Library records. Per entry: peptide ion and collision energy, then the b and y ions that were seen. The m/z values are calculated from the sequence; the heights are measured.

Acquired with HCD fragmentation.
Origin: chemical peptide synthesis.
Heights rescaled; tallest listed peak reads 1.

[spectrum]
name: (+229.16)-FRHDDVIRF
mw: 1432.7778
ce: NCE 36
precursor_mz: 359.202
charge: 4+
ProductMz|Int.|Ion
166.086|0.04|y1
224.138|0.18|b3+++
262.480|0.20|b4+++
267.173|0.42|b2++
267.674|0.09|y4++
300.822|0.11|b5+++
301.156|0.08|y7+++
322.187|0.56|y2
335.703|0.31|b3++
377.239|0.12|b1
393.216|0.96|b4++
435.271|0.90|y3
450.730|1.00|b5++
451.230|0.39|y7++
533.340|0.36|b2
534.340|0.26|y4
649.367|0.04|y5

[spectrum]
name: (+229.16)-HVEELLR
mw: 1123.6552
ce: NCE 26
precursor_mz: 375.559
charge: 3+
ProductMz|Int.|Ion
175.119|0.15|y1
184.118|0.16|b1++
201.147|0.01|y3++
233.652|0.07|b2++
288.203|0.14|y2
298.174|0.21|b3++
362.695|0.12|b4++
367.229|1.00|b1
379.724|0.02|y6++
401.287|0.22|y3
419.237|0.02|b5++
466.298|0.18|b2
530.330|0.46|y4
595.340|0.05|b3
659.372|0.40|y5
724.383|0.05|b4
758.441|0.03|y6
837.467|0.01|b5

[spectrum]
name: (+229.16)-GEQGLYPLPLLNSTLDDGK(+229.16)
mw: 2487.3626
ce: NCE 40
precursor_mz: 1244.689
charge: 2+
ProductMz|Int.|Ion
287.192|0.09|b1
376.276|0.14|y1
416.234|0.31|b2
433.297|0.99|y2
544.293|0.28|b3
548.324|0.36|y3
601.314|0.81|b4
663.351|0.17|y4
701.393|0.01|y11++
714.398|1.00|b5
776.435|0.12|y5
877.462|0.95|b6
964.515|0.15|y7
974.514|0.13|b7
1078.558|0.17|y8
1087.599|0.24|b8
1191.642|0.11|y9
1297.735|0.04|b10
1304.726|0.02|y10
1401.779|0.24|y11
1410.819|0.02|b11
1514.863|0.02|y12
1524.862|0.01|b12
1611.894|0.10|b13
1774.979|0.01|y14

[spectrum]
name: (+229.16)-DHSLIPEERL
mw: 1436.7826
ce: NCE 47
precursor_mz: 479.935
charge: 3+
ProductMz|Int.|Ion
132.102|0.03|y1
241.632|0.85|b2++
285.148|0.34|b3++
288.203|0.17|y2
322.174|0.04|y5++
341.690|0.01|b4++
345.197|1.00|b1
417.246|0.29|y3
482.256|0.72|b2
546.288|0.15|y4
569.288|0.48|b3
643.341|0.35|y5
682.372|0.05|b4
756.425|0.03|y6

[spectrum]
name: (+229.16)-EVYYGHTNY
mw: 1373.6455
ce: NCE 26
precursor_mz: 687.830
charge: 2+
ProductMz|Int.|Ion
182.081|0.01|y1
296.124|0.07|y2
359.213|0.08|b1
397.172|0.11|y3
458.281|0.11|b2
489.748|0.75|b6++
534.231|0.12|y4
540.272|1.00|b7++
591.252|0.07|y5
597.293|0.65|b8++
621.345|0.22|b3
754.315|0.04|y6
784.408|0.25|b4
841.429|0.80|b5
917.379|0.02|y7
978.488|0.24|b6
1016.447|0.02|y8
1079.536|0.04|b7

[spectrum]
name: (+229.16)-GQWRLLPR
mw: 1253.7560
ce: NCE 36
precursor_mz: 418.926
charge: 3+
ProductMz|Int.|Ion
175.119|0.67|y1
272.172|0.76|y2
287.192|0.13|b1
327.724|0.04|y5++
379.219|0.91|b4++
385.256|0.47|y3
415.250|0.82|b2
420.764|0.11|y6++
435.761|0.42|b5++
484.793|0.07|y7++
492.303|0.53|b6++
498.340|1.00|y4
601.330|0.27|b3
870.515|0.02|b5

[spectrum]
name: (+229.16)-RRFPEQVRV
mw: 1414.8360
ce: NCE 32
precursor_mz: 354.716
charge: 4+
ProductMz|Int.|Ion
118.086|0.07|y1
181.462|0.50|b2+++
193.639|0.04|b1++
230.485|0.07|b3+++
262.836|0.11|b4+++
271.690|0.21|b2++
274.187|1.00|y2
305.850|0.71|b5+++
348.536|0.50|b6+++
364.208|0.07|y6++
373.256|0.82|y3
381.559|0.18|b7+++
386.271|0.07|b1
393.750|0.11|b4++
433.593|0.04|b8+++
458.272|0.64|b5++
501.314|0.71|y4
522.301|0.32|b6++
571.835|0.14|b7++
630.357|0.29|y5
727.410|0.21|y6

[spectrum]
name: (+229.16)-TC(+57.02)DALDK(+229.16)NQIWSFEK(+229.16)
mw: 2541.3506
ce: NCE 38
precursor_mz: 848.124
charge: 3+
ProductMz|Int.|Ion
331.218|0.23|b1
376.276|0.94|y1
463.253|0.06|y5++
491.249|0.10|b2
505.318|0.33|y2
606.275|0.93|b3
631.844|0.13|b7++
652.387|0.37|y3
677.313|0.20|b4
688.866|0.34|b8++
739.419|1.00|y4
752.895|0.97|b9++
790.397|0.19|b5
809.437|0.47|b10++
819.474|0.60|y9++
876.988|0.06|y10++
902.477|0.15|b11++
905.424|0.67|b6
925.498|0.80|y5
933.530|0.10|y11++
945.993|0.09|b12++
969.048|0.29|y12++
1019.527|0.05|b13++
1038.582|0.17|y6
1106.577|0.13|y14++
1166.641|0.08|y7
1280.684|0.08|y8

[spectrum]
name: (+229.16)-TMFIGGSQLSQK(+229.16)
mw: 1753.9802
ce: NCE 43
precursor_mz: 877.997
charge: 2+
ProductMz|Int.|Ion
331.218|0.87|b1
376.276|0.66|y1
462.258|1.00|b2
504.334|0.18|y2
591.366|0.34|y3
609.327|0.75|b3
704.450|0.10|y4
722.411|0.22|b4
779.432|0.13|b5
832.509|0.04|y5
836.454|0.12|b6
919.541|0.04|y6
923.486|0.09|b7
976.562|0.04|y7
1033.584|0.12|y8
1051.544|0.10|b8
1146.668|0.03|y9
1164.628|0.02|b9

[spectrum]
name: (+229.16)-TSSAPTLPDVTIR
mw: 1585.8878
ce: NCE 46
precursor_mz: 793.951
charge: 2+
ProductMz|Int.|Ion
175.119|1.00|y1
288.203|0.17|y2
331.218|0.36|b1
389.251|0.12|y3
418.250|0.36|b2
488.319|0.83|y4
505.282|0.62|b3
506.295|0.09|y9++
576.319|0.68|b4
603.346|0.03|y5
673.372|0.06|b5
700.399|0.11|y6
774.419|0.23|b6
813.483|0.03|y7
887.504|0.06|b7
914.531|0.02|y8
1011.583|0.07|y9
1082.620|0.02|y10
1099.583|0.03|b9
1256.684|0.01|y12